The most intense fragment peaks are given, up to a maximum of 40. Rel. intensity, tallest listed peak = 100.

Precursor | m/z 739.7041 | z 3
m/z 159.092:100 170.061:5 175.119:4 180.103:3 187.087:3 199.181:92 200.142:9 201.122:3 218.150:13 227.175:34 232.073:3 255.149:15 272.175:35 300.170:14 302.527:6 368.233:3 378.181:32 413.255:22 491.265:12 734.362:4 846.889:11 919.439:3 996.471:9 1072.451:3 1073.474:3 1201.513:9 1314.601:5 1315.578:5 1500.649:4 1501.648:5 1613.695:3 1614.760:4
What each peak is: 218.150 = y2 | 378.181 = y3 | 491.265 = y4 | 919.439 = y8 | 227.175 = b2 | 413.255 = b3 | 201.122 = y2-NH3 | 199.181 = a2 | 232.073 = internal-C(+57.02)A | 272.175 = internal-IW-CO | 300.170 = internal-IW | 159.092 = imm(W)
Leading candidate: IIWLGSEVRDENANEIC(+57.02)AK (probable, 90%)
Mods: carbamidomethylation on C17
Chemical formula: C95H153N27O32S
Calculated mass: 2216.0896 Da
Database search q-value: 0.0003
Measured neutral mass: 2216.090 Da

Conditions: The sample material stems from Microbacterium sp. Conditions of this sample: strain: HG3. Proteins were proteolysed with trypsin. The spectra were recorded on Q Exactive HF.